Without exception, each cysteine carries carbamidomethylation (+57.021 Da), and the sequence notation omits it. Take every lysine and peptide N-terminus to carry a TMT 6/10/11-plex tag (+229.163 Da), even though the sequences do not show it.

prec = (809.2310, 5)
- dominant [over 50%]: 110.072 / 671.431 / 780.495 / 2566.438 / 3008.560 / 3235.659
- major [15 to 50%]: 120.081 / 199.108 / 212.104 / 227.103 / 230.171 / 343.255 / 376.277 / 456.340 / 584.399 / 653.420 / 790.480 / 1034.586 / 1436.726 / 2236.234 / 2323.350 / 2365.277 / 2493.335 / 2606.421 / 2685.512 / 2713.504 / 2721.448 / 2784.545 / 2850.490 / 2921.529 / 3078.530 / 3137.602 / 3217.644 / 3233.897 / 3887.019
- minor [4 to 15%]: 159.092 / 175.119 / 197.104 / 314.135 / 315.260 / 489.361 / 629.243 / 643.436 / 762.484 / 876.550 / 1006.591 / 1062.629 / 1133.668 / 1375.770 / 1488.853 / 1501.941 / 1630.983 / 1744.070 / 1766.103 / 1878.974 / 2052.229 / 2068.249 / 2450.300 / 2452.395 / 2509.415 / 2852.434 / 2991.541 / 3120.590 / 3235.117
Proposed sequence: LIQSHPESAEDLQEKCTELNQAWSSLGKR (prob. 0.99)
Modified residues: only the fixed ones
Precursor mass error: -0.3 ppm
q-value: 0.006
Protein match: Spectrin alpha chain, non-erythrocytic 1 (SPTAN1, Q13813)
Location: 1299-1327
Protein's organism: Homo sapiens
Observed mass: 4041.119 Da
Order not shown by the fragments: H5-P6, C16-E18, N20-Q21, S24-K28
Ions assigned: {"y1": 175.119, "y6": 876.550, "y7": 1062.629, "y8": 1133.668, "y10": 1375.770, "y11": 1488.853, "y14": 1878.974, "y15": 2236.234, "y16": 2365.277, "y17": 2493.335, "y18": 2606.421, "y19": 2721.448, "y20": 2850.490, "y21": 2921.529, "y22": 3008.560, "y23": 3137.602, "b1": 343.255, "b2": 456.340, "b3": 584.399, "b4": 671.431, "b7": 1034.586, "b11": 1436.726, "y22-NH3": 2991.541, "y23-NH3": 3120.590, "y24-NH3": 3217.644, "b4-H2O": 653.420, "b5-H2O": 790.480, "a1": 315.260, "a4": 643.436, "a7": 1006.591, "internal-PE-CO": 199.108, "internal-PE": 227.103, "internal-PES": 314.135, "internal-PESAED": 629.243, "imm(H)": 110.072, "imm(W)": 159.092, "whole tag": 230.171}

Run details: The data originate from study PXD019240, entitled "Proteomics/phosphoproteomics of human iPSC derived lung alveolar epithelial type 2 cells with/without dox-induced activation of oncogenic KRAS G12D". Sample species: Homo sapiens. Experimental condition: strain: iPSC line with NKX2-1 GFP and SFTPC tdTomato reporters; material: iPSC-derived alveolar epithelial type 2 cells; genotype: doxycycline-inducible KRAS G12D in AAVS1; extract: whole proteome; tmt mix: doxycycline vs vehicle. Digested with trypsin. Note that the instrument was Q Exactive HF-X. The peak lists were processed by MaxQuant, which moves fragments of known charge to their 1+ m/z.